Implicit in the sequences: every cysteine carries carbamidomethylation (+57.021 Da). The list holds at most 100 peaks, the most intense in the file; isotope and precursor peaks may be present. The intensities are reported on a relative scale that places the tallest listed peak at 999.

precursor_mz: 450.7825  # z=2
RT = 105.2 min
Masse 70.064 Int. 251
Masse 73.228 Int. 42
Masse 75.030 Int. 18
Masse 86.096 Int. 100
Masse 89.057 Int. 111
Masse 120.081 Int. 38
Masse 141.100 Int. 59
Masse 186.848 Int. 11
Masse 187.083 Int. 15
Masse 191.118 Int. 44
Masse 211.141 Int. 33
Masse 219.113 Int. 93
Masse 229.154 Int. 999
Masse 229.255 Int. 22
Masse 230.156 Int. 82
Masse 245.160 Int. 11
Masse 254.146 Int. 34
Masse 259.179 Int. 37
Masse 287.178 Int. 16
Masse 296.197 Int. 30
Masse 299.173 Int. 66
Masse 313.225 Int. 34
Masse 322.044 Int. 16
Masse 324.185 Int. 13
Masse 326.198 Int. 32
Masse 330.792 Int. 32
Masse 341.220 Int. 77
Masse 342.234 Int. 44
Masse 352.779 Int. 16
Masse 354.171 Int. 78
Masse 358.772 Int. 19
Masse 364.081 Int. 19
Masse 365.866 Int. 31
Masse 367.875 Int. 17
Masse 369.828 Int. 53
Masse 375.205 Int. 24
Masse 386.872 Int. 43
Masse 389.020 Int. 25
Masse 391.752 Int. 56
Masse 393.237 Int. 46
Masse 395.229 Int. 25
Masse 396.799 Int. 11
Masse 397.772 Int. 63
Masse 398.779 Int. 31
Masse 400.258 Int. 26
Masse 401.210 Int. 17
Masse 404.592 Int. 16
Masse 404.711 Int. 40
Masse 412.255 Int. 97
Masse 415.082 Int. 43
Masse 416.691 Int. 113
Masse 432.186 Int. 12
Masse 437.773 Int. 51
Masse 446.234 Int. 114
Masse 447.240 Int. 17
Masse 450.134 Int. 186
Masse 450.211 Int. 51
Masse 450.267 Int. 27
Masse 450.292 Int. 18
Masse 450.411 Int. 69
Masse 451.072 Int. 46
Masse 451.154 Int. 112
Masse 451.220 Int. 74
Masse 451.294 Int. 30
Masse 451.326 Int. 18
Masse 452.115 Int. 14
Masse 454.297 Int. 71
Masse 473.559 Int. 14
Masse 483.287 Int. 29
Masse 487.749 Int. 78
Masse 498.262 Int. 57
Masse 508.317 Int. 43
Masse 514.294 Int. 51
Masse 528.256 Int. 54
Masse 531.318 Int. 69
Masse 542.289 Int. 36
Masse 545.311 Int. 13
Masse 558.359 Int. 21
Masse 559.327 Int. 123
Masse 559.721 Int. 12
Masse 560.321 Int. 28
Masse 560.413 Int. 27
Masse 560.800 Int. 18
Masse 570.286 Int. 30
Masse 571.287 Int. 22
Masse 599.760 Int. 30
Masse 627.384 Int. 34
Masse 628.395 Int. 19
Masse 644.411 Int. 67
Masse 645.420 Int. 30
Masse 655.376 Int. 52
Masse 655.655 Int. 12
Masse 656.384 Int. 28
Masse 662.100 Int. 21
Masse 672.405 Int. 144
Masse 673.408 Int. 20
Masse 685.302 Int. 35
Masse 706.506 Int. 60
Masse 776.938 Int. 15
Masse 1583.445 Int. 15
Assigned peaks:
229.154 → y2
342.234 → y3
219.113 → b2
446.234 → b4
559.327 → b5
672.405 → b6
542.289 → b5-NH3
655.376 → b6-NH3
191.118 → a2
644.411 → a6
341.220 → internal LNL
375.205 → internal FLN
70.064 → imm. P
86.096 → imm. L/I
120.081 → imm. F
230.156 → y2 isotope
447.240 → b4 isotope
645.420 → a6 isotope
656.384 → b6-NH3 isotope
673.408 → b6 isotope
Candidate: AFLNLIPL
Posterior probability: 0.90
Calculated monoisotopic mass: 899.5480 Da; Precursor mass error: +2.7 ppm; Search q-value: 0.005; Peptide ends: one end was not made by the enzyme; Order not shown by the fragments: A1-F2, L3-N4, P7-L8

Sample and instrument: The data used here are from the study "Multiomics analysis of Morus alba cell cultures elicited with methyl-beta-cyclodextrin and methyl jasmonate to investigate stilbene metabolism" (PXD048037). Sample from Morus alba. Conditions of this sample: material: suspension culture cells; extract: total protein, phenol extraction, tryptic digest; time: 24 h. The protease here was trypsin. How were the spectra acquired? On 6550 iFunnel Q-TOF LC/MS, using CID.